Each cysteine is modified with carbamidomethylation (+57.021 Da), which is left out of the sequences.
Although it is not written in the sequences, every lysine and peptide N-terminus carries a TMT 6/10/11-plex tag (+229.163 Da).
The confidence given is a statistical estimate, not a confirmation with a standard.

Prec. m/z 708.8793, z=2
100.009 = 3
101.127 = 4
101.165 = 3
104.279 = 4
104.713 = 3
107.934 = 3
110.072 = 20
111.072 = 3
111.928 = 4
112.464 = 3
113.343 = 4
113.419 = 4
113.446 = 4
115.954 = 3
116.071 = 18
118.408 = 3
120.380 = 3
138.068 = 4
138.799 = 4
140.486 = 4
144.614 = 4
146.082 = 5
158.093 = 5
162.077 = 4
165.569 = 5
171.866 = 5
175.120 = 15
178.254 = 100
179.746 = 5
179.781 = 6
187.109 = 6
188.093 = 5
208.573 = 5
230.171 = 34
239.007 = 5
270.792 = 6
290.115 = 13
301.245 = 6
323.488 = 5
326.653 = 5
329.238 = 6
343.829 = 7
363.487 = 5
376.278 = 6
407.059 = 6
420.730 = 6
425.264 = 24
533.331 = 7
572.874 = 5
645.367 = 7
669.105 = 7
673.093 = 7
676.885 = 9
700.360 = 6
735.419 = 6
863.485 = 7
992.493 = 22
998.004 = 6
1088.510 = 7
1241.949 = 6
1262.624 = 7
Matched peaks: 110.072 [imm(H)] | 158.093 [y1-NH3] | 175.120 [y1] | 230.171 [whole tag] | 301.245 [a1] | 329.238 [b1] | 425.264 [y3] | 533.331 [b3] | 700.360 [precursor-NH3++] | 992.493 [b7] | 1088.510 [y9]
Likeliest peptide: VGFSQEDHIR, 0.90
Intensity explained: 29% | Protein's organism: Desulfitobacterium hafniense | Measured neutral mass: 1415.744 Da | Order not shown by the fragments: G2-F3, S4-D7, H8-I9

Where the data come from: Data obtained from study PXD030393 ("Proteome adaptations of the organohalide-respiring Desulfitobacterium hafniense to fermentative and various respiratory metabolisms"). Sampled organism(s): Desulfitobacterium hafniense DCB-2. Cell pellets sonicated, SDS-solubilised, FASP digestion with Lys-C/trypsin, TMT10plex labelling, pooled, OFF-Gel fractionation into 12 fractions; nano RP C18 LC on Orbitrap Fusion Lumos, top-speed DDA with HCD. The digestion used trypsin. Spectra were acquired by HCD fragmentation; the instrument was Orbitrap Fusion Lumos.